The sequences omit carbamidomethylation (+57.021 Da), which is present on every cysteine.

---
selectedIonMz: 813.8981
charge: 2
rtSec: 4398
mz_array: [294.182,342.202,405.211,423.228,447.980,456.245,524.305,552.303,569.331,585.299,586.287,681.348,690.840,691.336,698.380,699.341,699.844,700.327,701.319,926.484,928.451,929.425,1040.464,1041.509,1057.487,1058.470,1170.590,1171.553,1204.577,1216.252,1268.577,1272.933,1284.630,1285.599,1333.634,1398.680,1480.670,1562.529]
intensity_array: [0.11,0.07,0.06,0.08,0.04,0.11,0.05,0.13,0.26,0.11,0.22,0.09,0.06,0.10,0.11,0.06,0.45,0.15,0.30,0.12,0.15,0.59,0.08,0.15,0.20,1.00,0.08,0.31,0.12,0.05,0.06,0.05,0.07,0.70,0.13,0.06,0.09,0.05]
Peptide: DLINLEDLDYQ(deam)FK, probability 98%
Modified residues: deamidation on Q11
Formula: C74H111N15O26
Monoisotopic mass: 1625.7825 Da
Precursor error: -0.5 ppm
Intensity explained: 82%
Species: Plasmodium falciparum
Precursor neutral mass: 1625.782 Da
Residues whose order the peaks leave open: D1-L2, D7-L8
Identified fragments: 294.182 y2; 342.202 b3; 405.211 y3-H2O; 423.228 y3; 456.245 b4; 552.303 b5-NH3; 569.331 b5; 586.287 y4; 681.348 b6-NH3; 690.840 y11-H2O²⁺; 691.336 y11-NH3²⁺; 698.380 b6; 699.844 y11²⁺; 701.319 y5; 926.484 b8; 929.425 y7; 1040.464 y8-H2O; 1041.509 b9; 1058.470 y8; 1171.553 y9; 1204.577 b10; 1268.577 y10-NH3; 1285.599 y10; 1398.680 y11; 1480.670 b12

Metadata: Species: Plasmodium falciparum 3D7. Sample conditions: material: schizonts (in human erythrocytes); extract: anti-HA immunoprecipitate, SDS-PAGE gel band; fraction: gel band B. The digestion used trypsin. Instrument: Orbitrap Fusion Lumos, CID.